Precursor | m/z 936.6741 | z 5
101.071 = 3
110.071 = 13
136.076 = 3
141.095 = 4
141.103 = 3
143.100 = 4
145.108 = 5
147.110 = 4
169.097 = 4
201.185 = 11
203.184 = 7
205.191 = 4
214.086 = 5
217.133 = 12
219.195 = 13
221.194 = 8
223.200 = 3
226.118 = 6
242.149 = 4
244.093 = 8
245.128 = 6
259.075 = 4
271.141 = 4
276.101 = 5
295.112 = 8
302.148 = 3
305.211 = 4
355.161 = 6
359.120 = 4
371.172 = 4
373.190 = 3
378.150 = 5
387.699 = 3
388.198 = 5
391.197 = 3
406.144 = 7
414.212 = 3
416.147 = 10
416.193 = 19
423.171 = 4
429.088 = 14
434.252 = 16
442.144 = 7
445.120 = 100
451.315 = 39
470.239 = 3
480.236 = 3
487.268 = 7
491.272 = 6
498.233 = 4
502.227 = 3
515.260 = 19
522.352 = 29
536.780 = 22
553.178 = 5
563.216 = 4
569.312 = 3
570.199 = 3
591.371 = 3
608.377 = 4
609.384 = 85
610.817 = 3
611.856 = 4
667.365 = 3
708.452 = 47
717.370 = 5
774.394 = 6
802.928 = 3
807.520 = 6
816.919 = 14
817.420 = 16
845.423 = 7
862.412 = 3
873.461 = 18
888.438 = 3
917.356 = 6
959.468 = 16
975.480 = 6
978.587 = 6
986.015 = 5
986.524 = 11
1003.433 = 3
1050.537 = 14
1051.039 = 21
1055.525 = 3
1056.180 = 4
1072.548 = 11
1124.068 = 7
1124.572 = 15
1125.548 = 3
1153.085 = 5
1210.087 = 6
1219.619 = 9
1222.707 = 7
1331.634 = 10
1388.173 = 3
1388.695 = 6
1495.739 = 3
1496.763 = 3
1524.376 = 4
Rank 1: [iTRAQ8plex]-EGPEGANLFIYHLPQEFGDQDLLQM[Oxidation]FM[Oxidation]PFGNVVSAK[iTRAQ8plex]
Certainty: secure, 99%
Modifications: an iTRAQ 8-plex tag on the N-terminus, oxidation on M25, oxidation on M27 and an iTRAQ 8-plex tag on K36 | Elemental formula: C199[13C]14H320N50[15N]2O62S2 | Mass error: +0.1 ppm | Share of listed intensity explained: 63% | Order not shown by the fragments: P3-E4, I10-Y11, P14-Q15, G18-D19, Q20-D21, L23-M27, P28-F29, G30-N31
Assigned peaks: 451.315 y1, 522.352 y2, 609.384 y3, 708.452 y4, 807.520 y5, 978.587 y7, 1222.707 y9, 611.856 y9(2+), 434.252 b1, 491.272 b2, 717.370 b4, 774.394 b5, 845.423 b6, 959.468 b7, 1072.548 b8, 1219.619 b9, 1495.739 b11, 816.919 b12(2+), 873.461 b13(2+), 986.015 b15(2+), 1050.537 b16(2+), 1124.068 b17(2+), 1210.087 b19(2+), 1331.634 b21(2+), 1388.173 b22(2+), 591.371 y3-H2O, 1055.525 b8-NH3, 817.420 a6, 217.133 internal PF-CO, 226.118 internal PQ, 242.149 internal LQ, 244.093 internal DQ, 245.128 internal PF, 271.141 internal GNV, 276.101 internal QM[Oxidation], 295.112 internal M[Oxidation]F, 302.148 internal PFG, 355.161 internal PQE, 359.120 internal DQD, 414.212 internal IYH, 416.193 internal PFGN, 423.171 internal QM[Oxidation]F, 442.144 internal M[Oxidation]FM[Oxidation], 502.227 internal PQEF, 515.260 internal PFGNV, 570.199 internal QM[Oxidation]FM[Oxidation], 101.071 immonium Q, 110.071 immonium H, 136.076 immonium Y, 305.211 tag ion, 1051.039 b16(2+) M+1, 1124.572 b17(2+) M+1, 1388.695 b22(2+) M+1, 1496.763 b11 M+1

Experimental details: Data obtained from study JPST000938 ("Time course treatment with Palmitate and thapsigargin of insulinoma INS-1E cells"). The sample was sourced from Rattus rattus. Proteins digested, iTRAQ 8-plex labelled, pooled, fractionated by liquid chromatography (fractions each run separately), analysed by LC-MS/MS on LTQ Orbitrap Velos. The sample: material: INS-1E insulinoma cells; strain: INS-1E. The proteins were cleaved with trypsin. MS/MS on LTQ Orbitrap Velos, fragmentation by HCD.